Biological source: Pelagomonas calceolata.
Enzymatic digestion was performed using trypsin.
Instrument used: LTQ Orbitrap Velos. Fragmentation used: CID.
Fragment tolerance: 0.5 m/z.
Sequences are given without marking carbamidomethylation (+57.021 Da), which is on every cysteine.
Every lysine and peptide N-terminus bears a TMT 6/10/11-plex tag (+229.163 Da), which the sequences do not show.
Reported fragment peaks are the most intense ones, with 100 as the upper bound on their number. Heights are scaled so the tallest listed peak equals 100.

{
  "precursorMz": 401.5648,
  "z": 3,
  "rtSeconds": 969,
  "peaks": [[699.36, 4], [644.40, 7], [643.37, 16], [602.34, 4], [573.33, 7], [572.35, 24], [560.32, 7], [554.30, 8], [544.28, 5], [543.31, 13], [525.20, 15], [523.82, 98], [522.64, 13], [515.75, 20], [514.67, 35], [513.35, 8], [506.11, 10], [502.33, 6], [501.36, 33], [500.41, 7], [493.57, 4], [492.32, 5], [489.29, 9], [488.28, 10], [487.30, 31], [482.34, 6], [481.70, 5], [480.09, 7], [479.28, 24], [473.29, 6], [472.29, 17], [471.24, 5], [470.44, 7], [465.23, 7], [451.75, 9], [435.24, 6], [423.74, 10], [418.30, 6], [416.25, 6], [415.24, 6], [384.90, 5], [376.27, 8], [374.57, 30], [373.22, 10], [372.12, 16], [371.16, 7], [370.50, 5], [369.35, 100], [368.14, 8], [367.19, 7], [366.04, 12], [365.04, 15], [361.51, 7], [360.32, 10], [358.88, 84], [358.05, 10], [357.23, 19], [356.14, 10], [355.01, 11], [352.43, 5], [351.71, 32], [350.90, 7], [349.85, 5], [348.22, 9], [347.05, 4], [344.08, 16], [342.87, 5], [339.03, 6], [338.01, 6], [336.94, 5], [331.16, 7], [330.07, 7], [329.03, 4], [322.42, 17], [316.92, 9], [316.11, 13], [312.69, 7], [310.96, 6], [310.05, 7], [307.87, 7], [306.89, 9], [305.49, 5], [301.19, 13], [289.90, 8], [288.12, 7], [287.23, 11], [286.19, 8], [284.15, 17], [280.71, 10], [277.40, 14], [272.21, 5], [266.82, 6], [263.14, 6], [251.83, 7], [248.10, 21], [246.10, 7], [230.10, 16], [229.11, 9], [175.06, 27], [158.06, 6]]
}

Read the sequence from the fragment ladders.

The precursor ion at m/z 401.5648 carries charge 3+, so its neutral mass is 1201.673 Da.

y series, C-terminal end first, starting from the mass of water plus a proton (19.018):
y1 175.06: +156.04 = R
y3 418.30: +243.24 = a gap that fits D + Q, or E + N, or G + W, or R + S (order open)
y5 560.32: +142.02 = maybe A + A
Last y -> MH+ (whole peptide): 642.36 = a gap, left open

b ions: N-terminus first, starting mass one proton (1.007):
b1 301.19: +300.18 = A with the terminal +229.16
b2 372.12: +70.93 = A
b3 501.36: +129.24 = E
b4 572.35: +70.99 = A
b5 643.37: +71.02 = A

Result: AAEAA[142.02 Da][243.24 Da]R, incomplete where a mass is shown.

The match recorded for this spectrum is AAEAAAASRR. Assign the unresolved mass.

142.02: AA, 142.074 by calculation
243.24: SR, 243.133 by calculation
Its calculated mass is 1201.673 Da, and the precursor gives 1201.673.

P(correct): 99%
Identified fragments: y1+ at 175.06, y5++ at 280.71, b1+ at 301.19, y6++ at 316.11, b5++ at 322.42, y7++ at 351.71, b2+ at 372.12, y3+ at 418.30, y9++ at 451.75, y4-NH3+ at 472.29, b3+ at 501.36, b3+ M+1 at 502.33, b9++ at 514.67, y5+ at 560.32, b4+ at 572.35, b4+ M+1 at 573.33, b5+ at 643.37, b5+ M+1 at 644.40